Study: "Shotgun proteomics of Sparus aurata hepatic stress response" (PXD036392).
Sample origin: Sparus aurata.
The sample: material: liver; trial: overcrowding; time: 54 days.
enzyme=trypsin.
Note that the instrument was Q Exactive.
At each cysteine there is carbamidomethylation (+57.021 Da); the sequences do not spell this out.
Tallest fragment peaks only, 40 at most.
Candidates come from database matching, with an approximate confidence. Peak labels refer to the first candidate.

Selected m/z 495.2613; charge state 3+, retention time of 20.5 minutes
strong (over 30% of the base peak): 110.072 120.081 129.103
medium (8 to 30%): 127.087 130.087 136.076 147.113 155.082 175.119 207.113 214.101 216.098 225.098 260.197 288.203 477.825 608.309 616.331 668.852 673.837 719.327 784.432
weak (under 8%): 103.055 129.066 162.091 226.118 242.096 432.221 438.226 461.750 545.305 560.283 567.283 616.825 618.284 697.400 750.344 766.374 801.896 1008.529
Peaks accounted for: 110.07 [immonium H]; 120.08 [immonium F]; 129.10 [y1-H2O]; 130.09 [y1-NH3]; 147.11 [y1]; 207.11 [a2]; 216.10 [internal-SQ]; 225.10 [internal-SH]; 260.20 [y2]; 616.33 [y11-H2O^2+]; 616.83 [y11-NH3^2+]; 668.85 [y12^2+]; 697.40 [y6]; 784.43 [y7]; 1008.53 [y9]
First choice: FSQISHSTQAHLK (almost certain)
Mods: none
Explained intensity: 59%
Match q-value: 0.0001
From protein: Transmembrane BAX inhibitor motif-containing protein 6 (TMBIM6, A0A671U560)
Residues: 16-28
Measured neutral mass: 1482.762 Da
Order not fixed by the main ion series: S2-I4, S5-H6, T8-H11